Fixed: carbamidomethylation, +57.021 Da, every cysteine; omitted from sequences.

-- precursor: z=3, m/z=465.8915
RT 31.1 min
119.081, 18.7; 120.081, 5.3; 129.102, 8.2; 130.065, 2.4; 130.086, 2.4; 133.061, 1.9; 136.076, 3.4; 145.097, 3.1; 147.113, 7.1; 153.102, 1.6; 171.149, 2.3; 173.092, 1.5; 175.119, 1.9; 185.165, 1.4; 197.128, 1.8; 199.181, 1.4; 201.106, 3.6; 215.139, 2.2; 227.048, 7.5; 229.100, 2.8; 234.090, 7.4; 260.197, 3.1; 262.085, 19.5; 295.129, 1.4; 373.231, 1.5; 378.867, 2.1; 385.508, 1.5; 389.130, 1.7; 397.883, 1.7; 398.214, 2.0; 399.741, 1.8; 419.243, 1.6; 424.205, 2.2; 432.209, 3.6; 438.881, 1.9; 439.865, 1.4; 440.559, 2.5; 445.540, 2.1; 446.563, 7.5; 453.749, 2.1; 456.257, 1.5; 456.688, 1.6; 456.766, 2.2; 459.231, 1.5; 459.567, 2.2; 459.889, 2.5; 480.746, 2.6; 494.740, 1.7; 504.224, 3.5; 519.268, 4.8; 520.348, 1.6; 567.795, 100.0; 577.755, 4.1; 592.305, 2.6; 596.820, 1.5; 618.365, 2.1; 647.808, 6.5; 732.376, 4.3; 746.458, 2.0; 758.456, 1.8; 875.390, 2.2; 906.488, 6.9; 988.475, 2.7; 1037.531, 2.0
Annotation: y1 +K (147.113); y2 +L (260.197); y5 +MNI (618.365); y6 +K (746.458); y7 +C (906.488); y7^2+ (453.749); y8 +M (1037.531); y8^2+ (519.268); y9^2+ +P (567.795); y9^3+ (378.867); y10^2+ +C (647.808); y10^3+ (432.209); b2 +TC (262.085); y1-H2O (129.102); y1-NH3 (130.086); a2 (234.090); prec-H2O^3+ (459.889); internal PM-CO (201.106); internal PM (229.100); internal CPM (389.130)
Best candidate: TCPMCKMNILK
Certainty: 0.99
Next best: none found
Mods: only the fixed ones; Theoretical neutral mass: 1394.6543 Da; Precursor error: -1.1 ppm; Intensity explained: 61%; Neutral mass: 1394.653 Da

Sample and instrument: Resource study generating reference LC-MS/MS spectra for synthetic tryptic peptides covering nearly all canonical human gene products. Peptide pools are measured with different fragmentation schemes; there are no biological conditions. Experimental condition: run type: standard. Fragmentation was carried out by HCD. These are synthetic peptides, not a digest.